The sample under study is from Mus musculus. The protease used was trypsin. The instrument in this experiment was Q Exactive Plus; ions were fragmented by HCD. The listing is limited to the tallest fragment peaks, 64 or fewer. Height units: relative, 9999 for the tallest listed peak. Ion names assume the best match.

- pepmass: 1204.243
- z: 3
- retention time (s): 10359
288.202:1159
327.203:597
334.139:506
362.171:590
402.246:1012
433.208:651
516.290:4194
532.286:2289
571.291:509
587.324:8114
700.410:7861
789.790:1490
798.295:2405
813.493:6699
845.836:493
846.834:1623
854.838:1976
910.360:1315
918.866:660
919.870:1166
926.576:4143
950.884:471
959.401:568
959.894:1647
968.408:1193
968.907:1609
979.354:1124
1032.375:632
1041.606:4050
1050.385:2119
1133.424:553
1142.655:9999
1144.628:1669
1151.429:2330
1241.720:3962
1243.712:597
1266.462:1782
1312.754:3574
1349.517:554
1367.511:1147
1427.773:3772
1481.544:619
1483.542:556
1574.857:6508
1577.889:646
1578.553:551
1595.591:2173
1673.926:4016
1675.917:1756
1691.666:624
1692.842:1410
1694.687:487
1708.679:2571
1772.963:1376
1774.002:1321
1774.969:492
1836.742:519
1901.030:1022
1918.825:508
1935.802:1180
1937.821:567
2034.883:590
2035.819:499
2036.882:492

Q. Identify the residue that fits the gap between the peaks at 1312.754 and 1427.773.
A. The distance between the peaks is 115.019, which fits the residue mass of aspartate (D), 115.027.

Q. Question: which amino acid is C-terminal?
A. Arginine, R.

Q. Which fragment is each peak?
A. [(288.202, "y2 +LR"), (402.246, "y3 +N"), (516.290, "y4 +N"), (587.324, "y5 +A"), (700.410, "y6 +I"), (813.493, "y7 +I"), (926.576, "y8 +I"), (1041.606, "y9 +D"), (1142.655, "y10 +T"), (1241.720, "y11 +V"), (1312.754, "y12 +A"), (1427.773, "y13 +D"), (1574.857, "y14 +F"), (1673.926, "y15 +V"), (1772.963, "y16 +V"), (1901.030, "y17 +Q"), (1483.542, "b13"), (919.870, "b16^2 +NIQ"), (1937.821, "b17 +V"), (2036.882, "b18 +V"), (846.834, "b15-18^2"), (327.203, "internal-QVV"), (334.139, "internal-FDA"), (362.171, "internal-VFD"), (433.208, "internal-VFDA")]

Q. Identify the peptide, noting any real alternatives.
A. EIYCHMTCATDTNNIQVVFDAVTDIIIANNLR
P(correct): 99%

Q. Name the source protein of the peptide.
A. Guanine nucleotide-binding protein G(o) subunit alpha (Gnao1, P18872), residues 318 to 349.

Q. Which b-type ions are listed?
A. b13, b16, b17 and b18.

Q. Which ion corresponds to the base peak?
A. Ion y10 is the peak at m/z 1142.655: the last 10 residues (TDIIIANNLR), charge 1+.